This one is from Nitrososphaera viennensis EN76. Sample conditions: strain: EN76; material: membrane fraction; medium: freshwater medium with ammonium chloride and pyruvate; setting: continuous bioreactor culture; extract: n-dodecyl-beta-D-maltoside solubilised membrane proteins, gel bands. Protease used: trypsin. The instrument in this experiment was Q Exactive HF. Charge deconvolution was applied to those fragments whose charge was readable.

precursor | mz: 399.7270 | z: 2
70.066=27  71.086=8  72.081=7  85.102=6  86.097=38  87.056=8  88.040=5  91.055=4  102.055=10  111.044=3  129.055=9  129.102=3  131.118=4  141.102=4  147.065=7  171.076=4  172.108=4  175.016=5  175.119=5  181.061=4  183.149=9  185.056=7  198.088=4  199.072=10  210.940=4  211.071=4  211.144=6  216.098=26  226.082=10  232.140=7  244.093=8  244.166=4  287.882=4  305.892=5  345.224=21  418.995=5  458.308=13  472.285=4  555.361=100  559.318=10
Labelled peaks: 175.119 is y1+ | 232.140 is y2+ | 345.224 is y3+ | 458.308 is y4+ | 555.361 is y5+ | 244.093 is b2+ | 226.082 is b2-H2O+ | 87.056 is a1+ | 216.098 is a2+ | 183.149 is internal-PI-CO | 211.144 is internal-PI | 70.066 is imm P | 86.097 is imm L/I | 102.055 is imm E
Ranking:
1. NEPILGR: 99%
Theoretical neutral mass: 797.4396 Da
Intensity explained: 68%
From protein: Glycosyl transferase family 2 (NVIE_018130, A0A060HSD4)